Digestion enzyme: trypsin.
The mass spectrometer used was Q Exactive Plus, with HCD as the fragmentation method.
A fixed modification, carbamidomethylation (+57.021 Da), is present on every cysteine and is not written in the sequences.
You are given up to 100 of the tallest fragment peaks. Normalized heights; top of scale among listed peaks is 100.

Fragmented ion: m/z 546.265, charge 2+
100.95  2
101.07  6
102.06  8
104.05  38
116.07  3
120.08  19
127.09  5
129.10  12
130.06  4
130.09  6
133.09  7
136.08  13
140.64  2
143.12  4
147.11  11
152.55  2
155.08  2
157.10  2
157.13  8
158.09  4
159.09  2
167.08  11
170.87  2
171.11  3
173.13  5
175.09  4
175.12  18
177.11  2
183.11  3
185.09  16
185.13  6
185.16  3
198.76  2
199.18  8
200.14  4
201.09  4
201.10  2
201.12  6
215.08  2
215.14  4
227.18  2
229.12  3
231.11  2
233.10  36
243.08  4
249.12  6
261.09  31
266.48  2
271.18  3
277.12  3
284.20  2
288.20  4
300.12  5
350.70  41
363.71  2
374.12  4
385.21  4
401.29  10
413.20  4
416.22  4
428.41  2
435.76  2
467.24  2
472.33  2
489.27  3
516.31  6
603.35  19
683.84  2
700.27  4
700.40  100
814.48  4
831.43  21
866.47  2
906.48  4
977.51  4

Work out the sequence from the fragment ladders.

Taking the precursor at m/z 546.265 with its charge of 2+, we get a neutral mass of 1090.515 Da.

y ladder as read from the C-terminus, with water plus a proton (19.018) as the base:
y1 175.12: +156.10 = R
y2 288.20: +113.08 = L/I
y3 401.29: +113.09 = L/I
y4 516.31: +115.02 = D
y5 603.35: +87.04 = S
y6 700.40: +97.05 = P
y7 831.43: +131.03 = M
Step from the final y ion to the whole peptide (MH+): 260.09 = a gap that may be E + M (this step gives no order)

What the steps support is [260.09 Da]MPSDLLR; they leave the rest open. Read L as L or I.

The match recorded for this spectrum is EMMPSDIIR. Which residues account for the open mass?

Gap 260.09 -> EM (260.083)
The whole peptide comes to 1090.515 Da, against 1090.515 measured.

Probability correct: 0.99
Marked peaks:
175.12	y_1+
288.20	y_2+
401.29	y_3+
516.31	y_4+
603.35	y_5+
700.40	y_6+
350.70	y_6++
831.43	y_7+
416.22	y_7++
261.09	b_2+
158.09	y_1-NH3+
271.18	y_2-NH3+
243.08	b_2-H2O+
374.12	b_3-H2O+
102.06	a_1+
233.10	a_2+
157.10	internal PS-CO
167.08	internal PS-H2O
185.09	internal PS
199.18	internal II-CO
201.12	internal DI-CO
227.18	internal II
229.12	internal DI
300.12	internal PSD
413.20	internal PSDI
104.05	imm. M